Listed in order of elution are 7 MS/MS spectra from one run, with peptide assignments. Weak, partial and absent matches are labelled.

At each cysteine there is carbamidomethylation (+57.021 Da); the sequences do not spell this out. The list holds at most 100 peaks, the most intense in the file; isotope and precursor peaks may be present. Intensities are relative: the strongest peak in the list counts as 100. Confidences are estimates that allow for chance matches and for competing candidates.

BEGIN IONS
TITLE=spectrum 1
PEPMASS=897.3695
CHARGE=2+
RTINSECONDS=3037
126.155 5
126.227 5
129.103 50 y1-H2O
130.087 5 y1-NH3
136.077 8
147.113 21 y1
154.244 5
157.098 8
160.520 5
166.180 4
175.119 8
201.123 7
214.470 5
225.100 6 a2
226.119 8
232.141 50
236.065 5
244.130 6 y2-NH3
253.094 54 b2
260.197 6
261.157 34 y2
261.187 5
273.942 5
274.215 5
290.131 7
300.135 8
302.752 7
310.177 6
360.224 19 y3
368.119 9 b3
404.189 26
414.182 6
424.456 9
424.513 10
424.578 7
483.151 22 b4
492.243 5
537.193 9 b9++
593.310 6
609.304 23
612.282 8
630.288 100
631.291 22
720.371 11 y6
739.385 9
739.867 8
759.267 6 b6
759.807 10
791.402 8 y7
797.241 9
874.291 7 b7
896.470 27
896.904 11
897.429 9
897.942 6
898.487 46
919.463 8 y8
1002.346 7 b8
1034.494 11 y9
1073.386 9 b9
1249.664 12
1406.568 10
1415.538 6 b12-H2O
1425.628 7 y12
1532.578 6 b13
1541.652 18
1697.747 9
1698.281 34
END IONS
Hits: {"DHDDFEDQACSIVNK via the M+1 peak": 0.90}
Elemental formula: C73H109N21O30S
Monoisotopic mass: 1791.7370 Da
Matched intensity: 34%
Cleavages seen: 10 of 14
Protein match: Protein purity of essence (poe, Q9VLT5)
Stretches of unproven order: D1-H2, F5-E6, C10-I12

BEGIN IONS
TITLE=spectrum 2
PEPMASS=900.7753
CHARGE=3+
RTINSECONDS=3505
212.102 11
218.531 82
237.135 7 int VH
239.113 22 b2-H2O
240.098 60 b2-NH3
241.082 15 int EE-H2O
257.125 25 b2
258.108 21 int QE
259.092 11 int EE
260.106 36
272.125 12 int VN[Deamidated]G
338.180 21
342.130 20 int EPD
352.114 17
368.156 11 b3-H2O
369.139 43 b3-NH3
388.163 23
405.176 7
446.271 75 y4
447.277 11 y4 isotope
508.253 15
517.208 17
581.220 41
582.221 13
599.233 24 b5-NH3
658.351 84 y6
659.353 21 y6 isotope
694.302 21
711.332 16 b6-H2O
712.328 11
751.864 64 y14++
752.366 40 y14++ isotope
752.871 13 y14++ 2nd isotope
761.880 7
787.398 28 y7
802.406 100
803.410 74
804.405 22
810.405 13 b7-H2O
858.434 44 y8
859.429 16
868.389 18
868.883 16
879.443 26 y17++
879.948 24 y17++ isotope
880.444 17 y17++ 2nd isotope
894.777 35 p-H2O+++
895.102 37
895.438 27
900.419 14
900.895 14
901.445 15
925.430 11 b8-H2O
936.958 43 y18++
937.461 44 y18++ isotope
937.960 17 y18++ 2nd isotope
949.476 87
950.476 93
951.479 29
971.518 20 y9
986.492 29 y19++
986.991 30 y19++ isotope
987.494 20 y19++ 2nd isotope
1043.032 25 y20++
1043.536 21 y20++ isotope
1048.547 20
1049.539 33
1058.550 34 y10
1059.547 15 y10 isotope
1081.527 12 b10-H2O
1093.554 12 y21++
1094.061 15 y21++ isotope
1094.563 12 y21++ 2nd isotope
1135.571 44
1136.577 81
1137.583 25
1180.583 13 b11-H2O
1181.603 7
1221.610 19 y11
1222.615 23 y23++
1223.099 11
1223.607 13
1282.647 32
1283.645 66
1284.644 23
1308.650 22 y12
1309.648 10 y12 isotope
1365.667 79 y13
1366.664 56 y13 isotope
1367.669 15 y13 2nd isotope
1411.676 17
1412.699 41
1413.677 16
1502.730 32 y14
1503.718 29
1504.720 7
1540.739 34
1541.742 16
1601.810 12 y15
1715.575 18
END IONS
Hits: {"QQEETLVN[Deamidated]GVVHGSYSLAEPDGTIR": 0.99}
Elemental formula: C115H182N32O43
Monoisotopic mass: 2699.3039 Da
Matched intensity: 50%
Cleavages seen: 17 of 24
Stretches of unproven order: G9-V10, P20-D21, G22-R25

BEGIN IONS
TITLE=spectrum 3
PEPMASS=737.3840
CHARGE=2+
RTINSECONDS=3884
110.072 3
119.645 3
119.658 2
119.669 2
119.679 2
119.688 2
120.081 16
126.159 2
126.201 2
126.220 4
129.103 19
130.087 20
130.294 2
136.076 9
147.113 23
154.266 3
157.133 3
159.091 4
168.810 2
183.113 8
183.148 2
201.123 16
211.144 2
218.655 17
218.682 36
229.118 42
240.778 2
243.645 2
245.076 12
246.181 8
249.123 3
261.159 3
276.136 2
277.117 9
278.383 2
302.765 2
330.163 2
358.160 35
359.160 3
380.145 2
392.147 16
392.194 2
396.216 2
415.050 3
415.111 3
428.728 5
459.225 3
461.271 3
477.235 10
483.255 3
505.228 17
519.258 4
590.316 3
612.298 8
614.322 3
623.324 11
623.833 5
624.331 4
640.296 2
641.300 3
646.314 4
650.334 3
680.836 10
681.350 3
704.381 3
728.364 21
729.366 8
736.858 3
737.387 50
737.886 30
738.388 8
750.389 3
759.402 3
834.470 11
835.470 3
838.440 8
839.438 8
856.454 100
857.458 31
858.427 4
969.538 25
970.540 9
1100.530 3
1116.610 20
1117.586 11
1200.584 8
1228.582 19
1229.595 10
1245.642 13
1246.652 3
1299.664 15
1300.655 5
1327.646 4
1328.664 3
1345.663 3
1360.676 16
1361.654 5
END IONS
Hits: unknown

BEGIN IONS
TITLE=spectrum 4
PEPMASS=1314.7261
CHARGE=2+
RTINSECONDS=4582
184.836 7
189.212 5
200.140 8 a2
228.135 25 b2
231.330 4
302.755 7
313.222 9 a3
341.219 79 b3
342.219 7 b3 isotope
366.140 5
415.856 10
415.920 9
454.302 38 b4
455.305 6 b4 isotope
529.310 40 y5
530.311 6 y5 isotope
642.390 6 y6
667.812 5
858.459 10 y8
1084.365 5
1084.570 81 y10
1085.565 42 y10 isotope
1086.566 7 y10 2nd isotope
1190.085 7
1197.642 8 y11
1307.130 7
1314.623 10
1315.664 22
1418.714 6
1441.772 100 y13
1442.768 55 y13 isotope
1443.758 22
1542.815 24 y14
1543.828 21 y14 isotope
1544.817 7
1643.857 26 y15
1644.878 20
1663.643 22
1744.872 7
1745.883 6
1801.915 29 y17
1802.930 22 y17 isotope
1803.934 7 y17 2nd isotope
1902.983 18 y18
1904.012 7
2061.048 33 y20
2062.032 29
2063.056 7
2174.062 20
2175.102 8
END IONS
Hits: {"NLLIIGTTGTTTPFLPESELPVSAR via the M+1 peak": 0.99}
Elemental formula: C118H195N29O38
Monoisotopic mass: 2626.4218 Da
Matched intensity: 73%
Cleavages seen: 14 of 24
Protein match: AT13091p (rngo, Q9VXF9)
Stretches of unproven order: N1-L2, G6-T7, G9-T10, P13-F14, P16-E17, S18-E19, P21-R25

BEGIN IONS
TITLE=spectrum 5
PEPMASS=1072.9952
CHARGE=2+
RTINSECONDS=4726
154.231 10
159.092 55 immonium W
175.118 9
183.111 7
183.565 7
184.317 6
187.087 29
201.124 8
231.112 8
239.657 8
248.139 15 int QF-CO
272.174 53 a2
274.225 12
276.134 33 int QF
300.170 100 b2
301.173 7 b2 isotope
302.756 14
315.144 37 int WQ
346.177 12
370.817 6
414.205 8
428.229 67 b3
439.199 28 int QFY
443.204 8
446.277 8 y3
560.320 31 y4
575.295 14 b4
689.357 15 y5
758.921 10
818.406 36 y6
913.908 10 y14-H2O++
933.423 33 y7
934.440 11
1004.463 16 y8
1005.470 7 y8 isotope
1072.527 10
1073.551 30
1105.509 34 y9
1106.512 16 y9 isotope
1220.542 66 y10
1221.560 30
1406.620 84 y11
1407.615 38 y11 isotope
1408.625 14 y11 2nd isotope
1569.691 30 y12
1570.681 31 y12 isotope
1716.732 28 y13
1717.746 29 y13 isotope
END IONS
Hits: {"LWQFYWDTADEENWIK via the M+1 peak": 0.99}
Elemental formula: C103H134N22O29
Monoisotopic mass: 2142.9687 Da
Matched intensity: 79%
Cleavages seen: 12 of 15
Protein match: Spectrin beta chain (beta-Spec, Q00963)
Stretches of unproven order: L1-W2, W14-K16

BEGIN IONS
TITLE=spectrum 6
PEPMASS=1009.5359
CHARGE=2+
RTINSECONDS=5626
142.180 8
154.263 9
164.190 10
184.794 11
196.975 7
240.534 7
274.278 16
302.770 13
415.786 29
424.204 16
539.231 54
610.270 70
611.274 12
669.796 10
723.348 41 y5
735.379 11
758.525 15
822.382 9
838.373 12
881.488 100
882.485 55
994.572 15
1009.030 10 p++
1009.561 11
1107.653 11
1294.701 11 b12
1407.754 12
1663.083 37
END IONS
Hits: {"TVSLIHSSLERADRNYR via the M+1 peak": 0.45}

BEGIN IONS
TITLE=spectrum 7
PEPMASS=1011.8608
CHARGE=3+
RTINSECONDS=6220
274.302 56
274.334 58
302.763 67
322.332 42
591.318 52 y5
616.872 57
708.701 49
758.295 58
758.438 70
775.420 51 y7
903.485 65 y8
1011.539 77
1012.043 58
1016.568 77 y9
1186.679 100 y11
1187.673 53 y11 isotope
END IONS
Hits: {"ISQSEGFHLDVEDYLLGILQLASELSR via the M+1 peak": 0.60}

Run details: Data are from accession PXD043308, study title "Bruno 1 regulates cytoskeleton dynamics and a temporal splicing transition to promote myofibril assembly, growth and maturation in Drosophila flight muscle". Taxonomy: Drosophila melanogaster. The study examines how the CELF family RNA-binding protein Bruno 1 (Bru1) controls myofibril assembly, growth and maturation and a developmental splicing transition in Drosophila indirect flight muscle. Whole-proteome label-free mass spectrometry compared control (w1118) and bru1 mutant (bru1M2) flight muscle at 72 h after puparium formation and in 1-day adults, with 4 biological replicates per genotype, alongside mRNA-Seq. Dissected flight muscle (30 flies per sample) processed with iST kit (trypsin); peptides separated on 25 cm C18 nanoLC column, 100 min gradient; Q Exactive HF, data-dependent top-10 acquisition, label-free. Experimental condition: material: flight muscle. Cleaved with trypsin. Tandem mass spectra were obtained on Q Exactive HF by means of HCD fragmentation.